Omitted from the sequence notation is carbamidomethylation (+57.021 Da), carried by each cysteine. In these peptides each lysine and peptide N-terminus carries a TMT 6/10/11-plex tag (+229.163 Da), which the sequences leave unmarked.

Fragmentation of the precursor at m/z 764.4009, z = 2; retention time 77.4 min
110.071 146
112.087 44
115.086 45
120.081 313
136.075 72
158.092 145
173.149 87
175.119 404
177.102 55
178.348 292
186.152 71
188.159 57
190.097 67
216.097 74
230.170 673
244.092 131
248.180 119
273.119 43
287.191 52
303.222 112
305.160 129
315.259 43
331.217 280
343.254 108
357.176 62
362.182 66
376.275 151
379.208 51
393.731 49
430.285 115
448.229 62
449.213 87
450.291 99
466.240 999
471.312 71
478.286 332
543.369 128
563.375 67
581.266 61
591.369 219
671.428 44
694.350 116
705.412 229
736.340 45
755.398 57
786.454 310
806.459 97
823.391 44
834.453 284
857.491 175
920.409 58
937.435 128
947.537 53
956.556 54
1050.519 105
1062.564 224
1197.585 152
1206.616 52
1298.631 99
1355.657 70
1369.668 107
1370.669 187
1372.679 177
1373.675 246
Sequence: TFINELDSGFR (0.99)
Calculated monoisotopic mass: 1526.7932 Da
Mass error: -3.9 ppm
Intensity explained: 65%
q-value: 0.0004
Order taken from the database: none
Fragment ions:
imm R-NH3	112.087
imm F	120.081
y1-NH3	158.092
y1	175.119
int NE-CO	216.097
whole tag	230.170
int NE	244.092
a1	303.222
y2-NH3	305.160
b1	331.217
int INE	357.176
y3-NH3	362.182
y3	379.208
y4-H2O	448.229
y4-NH3	449.213
a2	450.291
y4	466.240
b2	478.286
a3	563.375
y5	581.266
b3	591.369
y6	694.350
b4	705.412
parent-H2O^2	755.398
a5	806.459
y7	823.391
b5	834.453
y8-NH3	920.409
y8	937.435
b6	947.537
y9	1050.519
b7	1062.564
y10	1197.585
b9	1206.616

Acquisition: The study's record names Homo sapiens and Mus musculus. Sample details: material: patient-derived xenograft tumor; clinical group: ER-positive breast cancer; fraction: 04. Digest: trypsin. The measurements used LTQ Orbitrap as the mass spectrometer and HCD for fragmentation.